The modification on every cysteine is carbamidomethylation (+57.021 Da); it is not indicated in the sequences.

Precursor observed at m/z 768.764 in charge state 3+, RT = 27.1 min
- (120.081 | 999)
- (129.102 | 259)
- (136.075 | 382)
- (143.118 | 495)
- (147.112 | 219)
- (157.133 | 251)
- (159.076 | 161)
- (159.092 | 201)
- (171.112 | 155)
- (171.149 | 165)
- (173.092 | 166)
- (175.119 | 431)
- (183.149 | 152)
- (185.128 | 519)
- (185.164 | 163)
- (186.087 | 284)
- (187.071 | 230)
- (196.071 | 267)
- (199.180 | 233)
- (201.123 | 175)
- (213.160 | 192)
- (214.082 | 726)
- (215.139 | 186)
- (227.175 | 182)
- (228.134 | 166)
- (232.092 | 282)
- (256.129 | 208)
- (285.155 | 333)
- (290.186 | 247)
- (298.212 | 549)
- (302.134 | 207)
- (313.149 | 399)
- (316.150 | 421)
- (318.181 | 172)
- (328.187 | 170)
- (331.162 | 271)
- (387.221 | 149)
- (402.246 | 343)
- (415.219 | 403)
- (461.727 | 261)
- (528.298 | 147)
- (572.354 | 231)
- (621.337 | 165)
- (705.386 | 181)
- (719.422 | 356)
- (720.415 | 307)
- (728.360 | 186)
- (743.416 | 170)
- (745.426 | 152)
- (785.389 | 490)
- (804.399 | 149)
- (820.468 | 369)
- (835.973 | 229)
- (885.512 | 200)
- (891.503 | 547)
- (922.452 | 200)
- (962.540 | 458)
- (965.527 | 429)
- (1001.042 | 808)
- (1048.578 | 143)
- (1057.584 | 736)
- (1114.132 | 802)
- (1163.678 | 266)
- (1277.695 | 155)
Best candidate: ALLIGGGIANFTDVAATFNGIIR - 90%
Formula: C105H170N28O30; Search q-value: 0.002; Precursor neutral mass: 2303.270 Da
Assignments: 120.081 = imm F | 298.212 = b3 | 891.503 = y8 | 185.128 = b2 | 962.540 = y9 | 175.119 = y1 | 316.150 = int. TDV | 820.468 = y7 | 719.422 = y6 | 285.155 = int. NGI | 157.133 = a2 | 572.354 = y5 | 228.134 = int. IGG | 1277.695 = y12

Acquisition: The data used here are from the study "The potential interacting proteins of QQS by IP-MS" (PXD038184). Derived from Arabidopsis thaliana. Sample conditions: material: anthers; time: flower stage 12-15; extract: immunoprecipitate. Proteolysis was carried out with trypsin. Acquisition: HCD on LTQ.